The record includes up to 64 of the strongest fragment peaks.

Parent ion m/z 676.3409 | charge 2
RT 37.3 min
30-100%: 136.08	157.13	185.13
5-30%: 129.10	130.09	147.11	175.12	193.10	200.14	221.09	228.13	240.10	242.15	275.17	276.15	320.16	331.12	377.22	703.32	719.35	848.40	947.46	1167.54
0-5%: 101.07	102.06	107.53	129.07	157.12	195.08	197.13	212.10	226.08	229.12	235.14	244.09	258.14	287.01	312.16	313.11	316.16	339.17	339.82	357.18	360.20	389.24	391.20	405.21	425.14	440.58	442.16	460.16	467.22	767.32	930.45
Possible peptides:
#1 AIGYVESNEIEK (99%)
Elemental formula: C59H94N14O22 | Precursor error: +0.4 ppm | Intensity explained: 78% | Cleavages seen: 8 of 11 | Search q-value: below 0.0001 | From protein: Tetratricopeptide repeat family protein (BG04_1233, A0A0B6AFV6) | Protein positions: 7-18 | Measured neutral mass: 1350.667 Da
Peak annotations:
m/z 157.13: a2
m/z 136.08: imm Y
m/z 185.13: b2
m/z 193.10: internal GY-CO
m/z 242.15: b3
m/z 129.10: y1-H2O
m/z 848.40: y7
m/z 147.11: y1
m/z 221.09: internal GY
m/z 719.35: y6
m/z 377.22: a4
m/z 320.16: internal GYV
m/z 947.46: y8
m/z 276.15: y2
m/z 1167.54: y10
m/z 130.09: y1-NH3
m/z 331.12: internal ESN
m/z 258.14: y2-H2O
m/z 930.45: y8-NH3
m/z 339.17: internal NEI-H2O
m/z 389.24: y3
m/z 229.12: internal VE
m/z 226.08: internal NE-H2O
m/z 405.21: b4
m/z 102.06: imm E
m/z 357.18: internal NEI
m/z 313.11: internal ESN-H2O
m/z 244.09: internal NE

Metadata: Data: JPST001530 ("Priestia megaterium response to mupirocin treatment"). Organism: Priestia megaterium NBRC 15308 = ATCC 14581. Conditions of this sample: strain: NBRC 15308 (ATCC 14581). Proteolysis was carried out with trypsin. Acquisition was done on Q Exactive.